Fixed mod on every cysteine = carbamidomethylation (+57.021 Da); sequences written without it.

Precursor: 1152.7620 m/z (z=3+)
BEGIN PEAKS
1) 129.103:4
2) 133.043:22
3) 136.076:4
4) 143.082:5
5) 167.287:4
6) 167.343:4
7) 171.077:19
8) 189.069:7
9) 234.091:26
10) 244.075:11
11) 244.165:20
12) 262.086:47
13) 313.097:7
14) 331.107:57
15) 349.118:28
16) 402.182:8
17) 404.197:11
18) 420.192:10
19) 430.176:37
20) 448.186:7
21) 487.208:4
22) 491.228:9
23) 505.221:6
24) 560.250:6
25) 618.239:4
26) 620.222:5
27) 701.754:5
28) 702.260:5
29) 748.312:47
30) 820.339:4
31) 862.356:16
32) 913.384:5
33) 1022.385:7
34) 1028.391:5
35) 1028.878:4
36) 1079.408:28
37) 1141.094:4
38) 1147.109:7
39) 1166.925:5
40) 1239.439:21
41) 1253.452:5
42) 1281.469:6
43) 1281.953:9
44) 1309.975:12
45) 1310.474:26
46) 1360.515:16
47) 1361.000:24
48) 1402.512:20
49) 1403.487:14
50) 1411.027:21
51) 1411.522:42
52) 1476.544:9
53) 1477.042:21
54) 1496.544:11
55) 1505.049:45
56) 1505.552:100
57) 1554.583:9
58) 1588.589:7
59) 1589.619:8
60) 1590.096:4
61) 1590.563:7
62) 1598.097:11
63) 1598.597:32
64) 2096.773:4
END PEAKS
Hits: {"CTSVGMTTGGGDHVTCSCGEYCGCNPCSCPK": "99%"}
PTMs: only the fixed ones | Molecular formula: C131H206N42O52S8 | Calculated mass: 3455.2532 Da | Error: +3.2 ppm | Bond coverage: 17 of 30 | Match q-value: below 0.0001 | Neutral mass: 3455.264 Da | Order not shown by the fragments: C1-T2, G10-D12, H13-E20, P26-C27, P30-K31
Peak identities: y27++ isotope 1505.552, b3-H2O 331.107, y6 748.312, b2 262.086, y27++ 1505.049, y25++ isotope 1411.522, b4-H2O 430.176, y29++ isotope 1598.597, y9 1079.408, b3 349.118, y23++ isotope 1310.474, a2 234.091, a1 133.043, y10 1239.439, y25++ 1411.027, y26++ isotope 1477.042, y2 244.165, y11 1402.512, y7 862.356, y23++ 1309.975, y3 404.197, y27-NH3++ 1496.544, b2-H2O 244.075, y29++ 1598.097, a4 420.192, y26++ 1476.544, y28++ 1554.583, y4 491.228, b4 448.186, GM internal 189.069, y8 1022.385, y22++ 1281.469, y10++ 620.222, y11++ isotope 702.260, y19++ 1166.925, y11++ 701.754, b6-H2O 618.239, y1-H2O 129.103, Y immonium 136.076, b8-H2O 820.339

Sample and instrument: Sample conditions: material: tempeh; extract: SDS lysate, S-Trap tryptic peptides. The protease used was trypsin. MS2 spectra: HCD, acquired on Orbitrap Exploris 480.